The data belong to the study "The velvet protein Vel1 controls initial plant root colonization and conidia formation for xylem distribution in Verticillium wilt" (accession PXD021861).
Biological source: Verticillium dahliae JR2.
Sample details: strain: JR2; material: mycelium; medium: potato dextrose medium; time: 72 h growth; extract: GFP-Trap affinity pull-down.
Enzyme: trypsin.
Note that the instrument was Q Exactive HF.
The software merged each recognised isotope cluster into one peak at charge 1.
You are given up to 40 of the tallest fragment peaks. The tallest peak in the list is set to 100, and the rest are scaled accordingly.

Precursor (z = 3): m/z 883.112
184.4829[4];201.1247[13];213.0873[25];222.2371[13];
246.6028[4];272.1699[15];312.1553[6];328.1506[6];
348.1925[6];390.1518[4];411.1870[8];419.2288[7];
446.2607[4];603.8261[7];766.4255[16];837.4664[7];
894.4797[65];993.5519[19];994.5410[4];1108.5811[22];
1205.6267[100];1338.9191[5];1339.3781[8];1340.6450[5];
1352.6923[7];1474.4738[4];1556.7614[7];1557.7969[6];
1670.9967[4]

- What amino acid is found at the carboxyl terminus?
  Arginine (R).

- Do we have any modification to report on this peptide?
  Negative.

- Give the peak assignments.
  272.1699,y2
766.4255,y6
837.4664,y7
894.4797,y8
993.5519,y9
1108.5811,y10
1205.6267,y11
1352.6923,y12
1556.7614,y14
201.1247,b2
348.1925,b3
419.2288,b4
213.0873,internal PD
312.1553,internal PDV
328.1506,internal PET

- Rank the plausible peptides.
  TVFAMPETTIGFFPDVGASFFLPR [firm, 99%]